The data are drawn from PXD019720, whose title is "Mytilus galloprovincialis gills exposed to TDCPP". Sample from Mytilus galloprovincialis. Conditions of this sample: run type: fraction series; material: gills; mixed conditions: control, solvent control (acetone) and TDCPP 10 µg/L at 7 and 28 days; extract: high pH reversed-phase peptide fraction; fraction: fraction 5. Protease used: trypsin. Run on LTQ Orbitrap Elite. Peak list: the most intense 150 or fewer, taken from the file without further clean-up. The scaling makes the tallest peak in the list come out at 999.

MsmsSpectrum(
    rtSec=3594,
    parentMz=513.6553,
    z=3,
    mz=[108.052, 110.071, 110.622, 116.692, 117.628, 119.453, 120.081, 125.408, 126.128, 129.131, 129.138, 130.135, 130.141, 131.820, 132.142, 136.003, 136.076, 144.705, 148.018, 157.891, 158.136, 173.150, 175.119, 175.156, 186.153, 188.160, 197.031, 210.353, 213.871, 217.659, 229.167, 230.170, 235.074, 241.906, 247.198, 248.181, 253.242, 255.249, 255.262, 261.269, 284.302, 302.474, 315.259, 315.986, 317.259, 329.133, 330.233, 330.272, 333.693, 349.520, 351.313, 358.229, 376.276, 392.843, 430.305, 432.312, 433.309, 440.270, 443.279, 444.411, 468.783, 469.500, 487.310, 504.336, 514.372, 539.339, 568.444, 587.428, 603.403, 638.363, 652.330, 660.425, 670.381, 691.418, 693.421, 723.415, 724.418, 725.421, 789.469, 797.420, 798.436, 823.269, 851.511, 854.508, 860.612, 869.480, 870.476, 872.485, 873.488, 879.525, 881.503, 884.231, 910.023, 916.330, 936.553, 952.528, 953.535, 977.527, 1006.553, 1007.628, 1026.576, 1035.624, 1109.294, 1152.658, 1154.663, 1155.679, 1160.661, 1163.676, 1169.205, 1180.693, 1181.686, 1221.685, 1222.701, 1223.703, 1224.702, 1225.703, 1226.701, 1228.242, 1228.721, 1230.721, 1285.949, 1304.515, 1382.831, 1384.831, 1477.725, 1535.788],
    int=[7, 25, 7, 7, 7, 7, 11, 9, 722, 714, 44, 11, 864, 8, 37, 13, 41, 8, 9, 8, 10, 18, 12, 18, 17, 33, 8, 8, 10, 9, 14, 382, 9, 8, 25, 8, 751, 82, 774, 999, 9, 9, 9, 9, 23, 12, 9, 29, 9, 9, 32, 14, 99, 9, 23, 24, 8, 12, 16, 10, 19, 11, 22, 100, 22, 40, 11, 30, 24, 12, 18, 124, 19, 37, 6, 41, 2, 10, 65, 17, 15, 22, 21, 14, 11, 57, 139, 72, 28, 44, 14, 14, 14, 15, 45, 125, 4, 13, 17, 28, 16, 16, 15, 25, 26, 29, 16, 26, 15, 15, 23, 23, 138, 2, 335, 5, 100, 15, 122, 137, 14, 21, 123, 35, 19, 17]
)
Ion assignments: 126.13 -> reporter | 129.13 -> reporter | 129.14 -> reporter | 130.14 -> reporter | 130.14 -> reporter | 136.08 -> imm(Y) | 230.17 -> cleaved tag | 376.28 -> y1 | 440.27 -> b3++ | 468.78 -> b4++ | 487.31 -> y2-NH3 | 504.34 -> y2 | 587.43 -> b1 | 603.40 -> y3 | 660.43 -> y4 | 789.47 -> y5 | 879.53 -> b3 | 936.55 -> b4 | 952.53 -> y6 | 953.54 -> y6 iso1 | 1007.63 -> a5 | 1035.62 -> b5 | 1163.68 -> b6
Possible identities:
* [TMT6plex]-K[TMT6plex]YEGVQK[TMT6plex]: 90%
Monoisotopic mass: 1537.9437 Da | Intensity explained: 40% | Order not fixed by the main ion series: none